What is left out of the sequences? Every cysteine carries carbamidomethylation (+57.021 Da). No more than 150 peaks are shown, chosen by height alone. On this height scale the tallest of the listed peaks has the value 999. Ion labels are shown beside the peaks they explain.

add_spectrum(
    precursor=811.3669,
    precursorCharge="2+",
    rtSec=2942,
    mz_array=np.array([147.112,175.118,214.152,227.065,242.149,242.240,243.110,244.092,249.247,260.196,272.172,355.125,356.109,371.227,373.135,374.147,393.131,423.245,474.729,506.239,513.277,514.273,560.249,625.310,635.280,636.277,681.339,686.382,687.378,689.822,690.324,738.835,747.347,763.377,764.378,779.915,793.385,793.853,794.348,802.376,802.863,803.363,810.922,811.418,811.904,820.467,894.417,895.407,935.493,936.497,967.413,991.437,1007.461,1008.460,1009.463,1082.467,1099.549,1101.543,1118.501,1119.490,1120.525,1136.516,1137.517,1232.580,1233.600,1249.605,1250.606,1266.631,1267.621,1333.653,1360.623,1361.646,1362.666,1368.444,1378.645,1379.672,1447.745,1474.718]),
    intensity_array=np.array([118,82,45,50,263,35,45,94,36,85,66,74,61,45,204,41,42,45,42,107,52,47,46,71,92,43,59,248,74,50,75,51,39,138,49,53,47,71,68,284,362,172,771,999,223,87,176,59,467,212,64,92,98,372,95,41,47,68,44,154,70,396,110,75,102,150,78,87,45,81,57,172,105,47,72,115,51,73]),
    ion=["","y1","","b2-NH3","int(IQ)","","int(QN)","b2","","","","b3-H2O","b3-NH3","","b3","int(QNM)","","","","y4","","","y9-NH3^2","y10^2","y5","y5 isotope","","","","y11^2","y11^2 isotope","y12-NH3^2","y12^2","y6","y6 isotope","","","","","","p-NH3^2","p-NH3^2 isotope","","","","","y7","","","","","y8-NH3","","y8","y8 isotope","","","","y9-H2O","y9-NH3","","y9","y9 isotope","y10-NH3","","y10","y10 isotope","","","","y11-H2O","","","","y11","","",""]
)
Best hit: QDEIQNMKEEMAR
Chance of being right: 99%
Chemical formula: C64H108N20O25S2
Mass error: -2.7 ppm
Cleavages seen: 10 of 12
Specificity: one end was not made by the enzyme
Stretches of unproven order: E10-A12

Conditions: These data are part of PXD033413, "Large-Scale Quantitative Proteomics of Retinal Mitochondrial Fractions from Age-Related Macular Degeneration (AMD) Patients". This sample is of Homo sapiens origin. Recorded for this sample: material: retinal pigment epithelium, organelle-enriched fraction; clinical group: early AMD (Minnesota Grading System stage 2). The enzyme used for digestion was trypsin. Mass spectrometer: Orbitrap Fusion Lumos.